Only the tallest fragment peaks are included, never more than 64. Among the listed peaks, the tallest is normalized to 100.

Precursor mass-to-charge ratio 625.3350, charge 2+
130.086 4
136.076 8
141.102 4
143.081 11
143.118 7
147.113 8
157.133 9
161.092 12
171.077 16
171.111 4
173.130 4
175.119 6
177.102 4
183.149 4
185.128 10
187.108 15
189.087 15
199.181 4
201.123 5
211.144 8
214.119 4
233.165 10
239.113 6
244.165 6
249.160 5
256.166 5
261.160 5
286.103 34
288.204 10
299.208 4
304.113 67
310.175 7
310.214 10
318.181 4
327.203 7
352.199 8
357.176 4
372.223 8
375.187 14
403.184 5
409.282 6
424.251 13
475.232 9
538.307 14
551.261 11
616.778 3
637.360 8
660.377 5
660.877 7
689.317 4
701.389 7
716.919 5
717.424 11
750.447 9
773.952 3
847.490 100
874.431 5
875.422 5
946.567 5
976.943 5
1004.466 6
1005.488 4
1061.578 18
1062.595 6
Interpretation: STDVPLVVEYK (99%)
Precursor mass error: -3.8 ppm | Share of listed intensity explained: 58% | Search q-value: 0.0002 | Protein: Proliferating cell nuclear antigen (PCNA, P57761) | Residues: 230-240 | Protein's organism: Cricetulus griseus | Order taken from the database: S1-T2, V7-E9
Ions assigned:
| m/z | ion |
|---|---|
| 147.113 | y1 |
| 310.175 | y2 |
| 637.360 | y5 |
| 750.447 | y6 |
| 847.490 | y7 |
| 424.251 | y7^2+ |
| 946.567 | y8 |
| 1061.578 | y9 |
| 189.087 | b2 |
| 304.113 | b3 |
| 403.184 | b4 |
| 130.086 | y1-NH3 |
| 171.077 | b2-H2O |
| 286.103 | b3-H2O |
| 161.092 | a2 |
| 375.187 | a4 |
| 183.149 | int(PL-CO) |
| 211.144 | int(PL) |
| 310.214 | int(VPL) |
| 409.282 | int(VPLV) |
| 701.389 | int(PLVVEY) |
| 136.076 | Imm-Y |

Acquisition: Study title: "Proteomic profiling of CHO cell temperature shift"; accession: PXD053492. The sample is from Cricetulus griseus. Recorded for this sample: strain: CHO-K1 (monoclonal antibody producing); material: cells; medium: SFM-II; treatment: temperature shift to 31 °C. Proteolytic enzyme: trypsin. Instrument = Orbitrap Eclipse; fragmentation = HCD.